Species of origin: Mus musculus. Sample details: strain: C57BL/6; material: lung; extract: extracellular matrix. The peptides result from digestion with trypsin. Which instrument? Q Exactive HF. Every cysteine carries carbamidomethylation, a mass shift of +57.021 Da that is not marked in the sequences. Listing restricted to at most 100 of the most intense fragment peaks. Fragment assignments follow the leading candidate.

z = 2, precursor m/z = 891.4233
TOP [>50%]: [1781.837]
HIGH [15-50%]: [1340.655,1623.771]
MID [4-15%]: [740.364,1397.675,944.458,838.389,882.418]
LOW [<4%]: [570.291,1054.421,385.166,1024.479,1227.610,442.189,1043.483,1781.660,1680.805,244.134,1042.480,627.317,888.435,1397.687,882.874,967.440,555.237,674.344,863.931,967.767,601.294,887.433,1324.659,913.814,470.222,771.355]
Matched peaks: {"y5": 570.291, "y6": 627.317, "y7": 740.364, "y8": 887.433, "y9": 944.458, "y12": 1227.610, "y13": 1340.655, "y14": 1397.687, "y16": 1623.771, "y17": 1680.805, "b4": 385.166, "b5": 442.189, "b6": 555.237, "b9": 838.389, "b11": 1042.480, "b11-H2O": 1024.479, "precursor-H2O++": 882.418, "precursor": 1781.837, "internal-P(+15.99)P(+15.99)GLGF": 601.294, "b11 isotope": 1043.483}
Assignment: TGPEGP(+15.99)P(+15.99)GLGFP(+15.99)GPP(+15.99)GQR, 0.70; other, 0.30
Neutral mass: 1780.832 Da